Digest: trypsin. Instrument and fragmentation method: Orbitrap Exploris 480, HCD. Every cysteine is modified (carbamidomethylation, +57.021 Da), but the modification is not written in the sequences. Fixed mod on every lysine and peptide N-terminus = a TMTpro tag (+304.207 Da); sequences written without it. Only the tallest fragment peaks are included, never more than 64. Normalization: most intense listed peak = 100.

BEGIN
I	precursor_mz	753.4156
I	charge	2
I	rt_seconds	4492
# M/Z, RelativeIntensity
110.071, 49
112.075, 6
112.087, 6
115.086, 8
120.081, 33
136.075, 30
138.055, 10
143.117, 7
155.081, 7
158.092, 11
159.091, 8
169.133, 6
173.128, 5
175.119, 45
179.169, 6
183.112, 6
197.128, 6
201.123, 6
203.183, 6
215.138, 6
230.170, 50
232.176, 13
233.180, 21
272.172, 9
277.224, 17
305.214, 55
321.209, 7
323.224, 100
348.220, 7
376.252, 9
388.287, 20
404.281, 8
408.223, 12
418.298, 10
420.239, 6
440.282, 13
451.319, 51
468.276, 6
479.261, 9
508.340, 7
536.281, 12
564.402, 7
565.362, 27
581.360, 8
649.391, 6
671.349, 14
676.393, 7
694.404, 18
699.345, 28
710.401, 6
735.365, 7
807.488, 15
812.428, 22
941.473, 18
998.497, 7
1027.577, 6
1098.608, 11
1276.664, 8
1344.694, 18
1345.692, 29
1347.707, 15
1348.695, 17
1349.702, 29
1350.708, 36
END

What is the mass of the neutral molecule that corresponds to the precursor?
Neutral mass = 2 × (m/z − 1.00728) = 1504.817 Da.

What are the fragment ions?
451.319 -> y1+, 812.428 -> y4+, 418.298 -> b1+, 565.362 -> b2+, 694.404 -> b3+, 941.473 -> b5+, 676.393 -> b3-H2O+, 120.081 -> imm. F, 305.214 -> tag ion

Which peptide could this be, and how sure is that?
LFECSNK (strong)

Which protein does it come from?
Villin-1 (VIL1, P09327), residues 621 to 627 (other genes whose proteins hold it: 1).

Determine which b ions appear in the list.
b1, b2, b3 and b5.